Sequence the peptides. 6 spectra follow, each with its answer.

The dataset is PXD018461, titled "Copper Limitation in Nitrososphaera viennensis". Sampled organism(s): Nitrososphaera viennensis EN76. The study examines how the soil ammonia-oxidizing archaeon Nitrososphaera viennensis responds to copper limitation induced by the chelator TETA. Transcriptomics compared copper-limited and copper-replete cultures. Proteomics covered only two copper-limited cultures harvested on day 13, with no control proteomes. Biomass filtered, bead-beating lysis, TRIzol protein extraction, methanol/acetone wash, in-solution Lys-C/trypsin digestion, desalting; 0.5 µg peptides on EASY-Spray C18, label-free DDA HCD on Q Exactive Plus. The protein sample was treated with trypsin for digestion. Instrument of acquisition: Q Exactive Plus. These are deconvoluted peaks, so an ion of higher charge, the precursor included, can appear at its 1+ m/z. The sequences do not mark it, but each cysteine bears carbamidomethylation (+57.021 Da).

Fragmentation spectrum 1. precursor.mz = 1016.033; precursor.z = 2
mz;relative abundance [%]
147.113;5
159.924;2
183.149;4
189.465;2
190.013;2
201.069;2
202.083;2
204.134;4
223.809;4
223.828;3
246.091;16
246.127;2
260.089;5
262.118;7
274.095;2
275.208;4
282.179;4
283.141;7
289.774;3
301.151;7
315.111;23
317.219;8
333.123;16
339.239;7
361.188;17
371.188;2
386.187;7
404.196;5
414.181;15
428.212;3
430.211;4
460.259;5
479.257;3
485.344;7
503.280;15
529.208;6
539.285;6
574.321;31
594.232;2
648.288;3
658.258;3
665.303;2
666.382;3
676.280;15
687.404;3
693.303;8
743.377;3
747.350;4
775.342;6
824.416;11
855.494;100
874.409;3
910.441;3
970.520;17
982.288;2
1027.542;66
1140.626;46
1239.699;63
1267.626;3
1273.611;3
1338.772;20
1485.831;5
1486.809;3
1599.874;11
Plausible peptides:
- MNSVNFVVLGDPAIAGELGK (prob. 99%)
Measured neutral mass: 2030.051 Da; Residues the ladder does not order: M1-N2, P12-A13, G16-E17
Fragment annotation: y1 147.113; int NS 202.083; y2 204.134; b2 246.091; int NF 262.118; int PAI 282.179; int NSV-H2O 283.141; int NSV 301.151; b3-H2O 315.111; y3 317.219; b3 333.123; int VNF 361.188; b4-H2O 414.181; int VNFV 460.259; y5 503.280; b5-NH3 529.208; int PAIAGE 539.285; y6 574.321; b6-NH3 676.280; y7 687.404; b6 693.303; b7-NH3 775.342; y9 855.494; b8-NH3 874.409; y10 970.520; y11 1027.542; y12 1140.626; y13 1239.699; y14 1338.772; y15 1485.831; y16 1599.874

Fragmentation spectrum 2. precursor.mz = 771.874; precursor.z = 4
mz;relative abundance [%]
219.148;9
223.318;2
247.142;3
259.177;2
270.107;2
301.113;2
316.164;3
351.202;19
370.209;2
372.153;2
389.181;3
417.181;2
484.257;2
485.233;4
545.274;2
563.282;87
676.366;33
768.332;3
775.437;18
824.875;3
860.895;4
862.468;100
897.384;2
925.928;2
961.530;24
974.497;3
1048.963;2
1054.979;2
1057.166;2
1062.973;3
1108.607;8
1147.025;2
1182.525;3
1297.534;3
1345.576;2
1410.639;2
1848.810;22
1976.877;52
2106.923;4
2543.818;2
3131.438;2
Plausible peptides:
- IAGQDFYCKEHADLAEQFVSVLPDGFK (prob. 90%)
Measured neutral mass: 3083.467 Da; Residues the ladder does not order: I1-Q4, F6-D13, A15-E16, P23-D24, G25-K27
Fragment annotation: int FV-CO 219.148; int FV 247.142; int PDG 270.107; int GQD 301.113; y3 351.202; b4 370.209; int AGQD 372.153; b5 485.233; y5-H2O 545.274; y5 563.282; y6 676.366; b13++ 768.332; y7 775.437; b14++ 824.875; y8 862.468; y9 961.530; y10 1108.607; b20-NH3++ 1147.025; b16 1848.810; b17 1976.877; b18-NH3 2106.923

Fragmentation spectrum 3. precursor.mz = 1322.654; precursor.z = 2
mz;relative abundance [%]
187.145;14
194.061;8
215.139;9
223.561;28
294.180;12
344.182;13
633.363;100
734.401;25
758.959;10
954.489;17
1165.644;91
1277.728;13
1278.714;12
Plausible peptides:
- TLELCATYGDGWIPIGYTPELFK (prob. 90%)
Measured neutral mass: 2643.293 Da; Residues the ladder does not order: T1-L2, L4-W12, I13-I15, G16-Y17, P19-L21, F22-K23
Fragment annotation: a2 187.145; b2 215.139; y2 294.180; b3 344.182; y5 633.363; y6 734.401; y8 954.489; y11 1277.728

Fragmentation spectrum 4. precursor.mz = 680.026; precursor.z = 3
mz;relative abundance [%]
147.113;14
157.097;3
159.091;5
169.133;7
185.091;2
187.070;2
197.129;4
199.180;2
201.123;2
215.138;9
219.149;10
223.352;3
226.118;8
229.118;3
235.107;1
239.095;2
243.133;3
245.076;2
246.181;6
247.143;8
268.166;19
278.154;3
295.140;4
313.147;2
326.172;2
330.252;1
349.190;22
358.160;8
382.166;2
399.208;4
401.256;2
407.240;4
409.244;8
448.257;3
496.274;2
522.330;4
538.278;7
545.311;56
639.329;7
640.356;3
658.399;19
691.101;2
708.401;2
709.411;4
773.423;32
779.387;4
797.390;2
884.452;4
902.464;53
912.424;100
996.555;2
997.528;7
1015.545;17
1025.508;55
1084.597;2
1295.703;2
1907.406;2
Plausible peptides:
- VFSPQSVGGPSSSLWLYVK (prob. 90%)
Measured neutral mass: 2037.056 Da; Residues the ladder does not order: V1-F2, S3-L14
Fragment annotation: y1 147.113; W immonium 159.091; a2 219.149; y2 246.181; b2 247.143; y3 409.244; y4 522.330; y5 708.401; b11-H2O 1025.508

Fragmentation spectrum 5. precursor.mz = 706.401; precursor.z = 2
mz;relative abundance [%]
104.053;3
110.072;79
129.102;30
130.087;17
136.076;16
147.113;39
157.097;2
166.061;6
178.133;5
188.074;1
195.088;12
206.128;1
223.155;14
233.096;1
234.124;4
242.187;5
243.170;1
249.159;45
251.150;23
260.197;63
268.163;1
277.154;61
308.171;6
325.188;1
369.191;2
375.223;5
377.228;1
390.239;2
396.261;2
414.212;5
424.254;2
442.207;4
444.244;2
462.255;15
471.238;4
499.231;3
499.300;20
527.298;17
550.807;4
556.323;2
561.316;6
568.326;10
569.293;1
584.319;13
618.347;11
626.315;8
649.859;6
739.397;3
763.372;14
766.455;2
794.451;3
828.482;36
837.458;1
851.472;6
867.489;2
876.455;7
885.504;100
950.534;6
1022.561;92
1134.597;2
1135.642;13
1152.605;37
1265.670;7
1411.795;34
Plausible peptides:
- IYLHGPIGVSDLK (prob. 99%)
Measured neutral mass: 1410.787 Da; Residues the ladder does not order: P6-I7
Fragment annotation: H immonium 110.072; y1-H2O 129.102; y1-NH3 130.087; Y immonium 136.076; y1 147.113; int GV 157.097; int HG 195.088; int LH-CO 223.155; y2-H2O 242.187; y2-NH3 243.170; a2 249.159; int LH 251.150; y2 260.197; int GPI 268.163; b2 277.154; int LHG 308.171; int GPIG 325.188; y3 375.223; b3 390.239; int YLH 414.212; y4-H2O 444.244; y4 462.255; int YLHG 471.238; a4 499.300; b4 527.298; a5 556.323; y11++ 568.326; int PIGVSD 569.293; b5 584.319; y6 618.347; y12++ 649.859; a7 766.455; b7 794.451; y8 828.482; b8 851.472; y9-H2O 867.489; y9 885.504; y10 1022.561; b11-H2O 1134.597; y11 1135.642; b11 1152.605; precursor 1411.795

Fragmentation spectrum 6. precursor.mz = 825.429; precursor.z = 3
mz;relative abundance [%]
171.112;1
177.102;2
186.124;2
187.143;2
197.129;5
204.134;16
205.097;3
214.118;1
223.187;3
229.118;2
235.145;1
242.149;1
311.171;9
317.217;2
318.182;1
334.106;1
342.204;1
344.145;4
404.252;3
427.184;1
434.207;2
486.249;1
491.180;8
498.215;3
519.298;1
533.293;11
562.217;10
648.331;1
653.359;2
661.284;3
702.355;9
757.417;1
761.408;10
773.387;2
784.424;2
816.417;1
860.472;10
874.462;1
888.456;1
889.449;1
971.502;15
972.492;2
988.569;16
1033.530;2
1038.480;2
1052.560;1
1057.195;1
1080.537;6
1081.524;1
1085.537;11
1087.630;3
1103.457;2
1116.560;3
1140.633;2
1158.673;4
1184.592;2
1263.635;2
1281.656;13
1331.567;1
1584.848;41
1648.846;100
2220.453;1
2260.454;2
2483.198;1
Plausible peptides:
- YLIEQGYNVIPVNPTAPEIMGR (prob. 90%)
Measured neutral mass: 2473.265 Da; Residues the ladder does not order: Y1-V9, P17-R22
Fragment annotation: y9++ 486.249; y6 702.355; y7 773.387; y8 874.462; y9 971.502; b9 1080.537; y10 1085.537; y11 1184.592; y12-H2O 1263.635; y12 1281.656